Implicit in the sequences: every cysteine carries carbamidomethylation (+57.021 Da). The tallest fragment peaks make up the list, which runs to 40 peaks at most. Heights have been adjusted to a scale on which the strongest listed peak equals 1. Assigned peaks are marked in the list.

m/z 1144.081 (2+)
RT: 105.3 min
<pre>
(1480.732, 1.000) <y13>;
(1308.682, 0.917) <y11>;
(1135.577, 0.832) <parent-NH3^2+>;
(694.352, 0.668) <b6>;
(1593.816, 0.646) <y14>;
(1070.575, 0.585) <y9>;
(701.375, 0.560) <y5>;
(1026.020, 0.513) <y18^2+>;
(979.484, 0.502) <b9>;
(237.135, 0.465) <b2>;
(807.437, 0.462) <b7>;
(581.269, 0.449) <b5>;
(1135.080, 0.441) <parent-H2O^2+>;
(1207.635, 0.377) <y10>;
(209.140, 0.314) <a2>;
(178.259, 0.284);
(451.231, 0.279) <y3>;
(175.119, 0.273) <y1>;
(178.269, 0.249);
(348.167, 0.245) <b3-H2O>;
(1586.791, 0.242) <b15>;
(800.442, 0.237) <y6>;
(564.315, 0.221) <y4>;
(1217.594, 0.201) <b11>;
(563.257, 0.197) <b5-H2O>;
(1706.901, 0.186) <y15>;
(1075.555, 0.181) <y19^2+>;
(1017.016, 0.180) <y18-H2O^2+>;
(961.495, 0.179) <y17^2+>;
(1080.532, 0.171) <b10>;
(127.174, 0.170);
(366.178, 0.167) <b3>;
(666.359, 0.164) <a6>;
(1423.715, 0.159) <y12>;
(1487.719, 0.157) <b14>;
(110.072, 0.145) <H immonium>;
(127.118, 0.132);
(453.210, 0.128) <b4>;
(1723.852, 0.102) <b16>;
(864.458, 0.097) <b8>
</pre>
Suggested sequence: HVESQILGDTHGNVVHLFER (99%)
Protein: Pyruvate carboxylase (pyc, Q2K340)
Residues: 216-235
Neutral mass: 2286.147 Da
Stretches of unproven order: G12-V14, F18-E19

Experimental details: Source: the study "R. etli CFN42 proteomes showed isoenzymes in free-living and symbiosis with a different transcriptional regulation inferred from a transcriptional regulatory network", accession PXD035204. Sample: Rhizobium etli CFN 42. Sample details: strain: CFN42; material: free-living cells; setting: free-living culture; time: 6 h growth; medium: minimal medium with ammonium chloride and succinate. Proteolytic enzyme: trypsin. The peptide ions were fragmented by HCD; the mass spectrometer was LTQ.